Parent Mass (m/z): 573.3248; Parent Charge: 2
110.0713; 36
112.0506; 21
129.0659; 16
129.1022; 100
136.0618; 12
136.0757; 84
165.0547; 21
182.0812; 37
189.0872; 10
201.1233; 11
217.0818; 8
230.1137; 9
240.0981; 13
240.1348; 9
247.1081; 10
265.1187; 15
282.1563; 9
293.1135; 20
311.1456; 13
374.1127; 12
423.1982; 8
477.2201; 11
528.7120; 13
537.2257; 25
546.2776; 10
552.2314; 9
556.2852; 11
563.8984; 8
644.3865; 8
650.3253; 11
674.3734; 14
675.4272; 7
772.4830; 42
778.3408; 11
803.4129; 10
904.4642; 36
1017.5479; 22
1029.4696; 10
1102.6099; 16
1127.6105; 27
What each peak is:
| m/z | ion |
|---|---|
| 546.2776 | y4 |
| 674.3734 | y5 |
| 803.4129 | y6 |
| 904.4642 | y7 |
| 1017.5479 | y8 |
| 110.0713 | imm H |
Suggested sequence: KLTEKHRSF [high, 99%]
PTMs: none
Formula: C51H84N16O14
Calculated mass: 1144.6353 Da
Bond coverage: 5 of 8
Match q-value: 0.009
Taxon: Homo sapiens
Precursor neutral mass: 1144.635 Da

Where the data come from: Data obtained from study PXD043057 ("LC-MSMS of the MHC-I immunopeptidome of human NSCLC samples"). The sample was taken from Homo sapiens. Conditions of this sample: material: lung tumor tissue; clinical group: non-small cell lung carcinoma; extract: MHC class I immunoprecipitation (W6/32), eluted peptides. The analysis was done without digesting the sample with a protease. Mass spectrometer: orbitrap.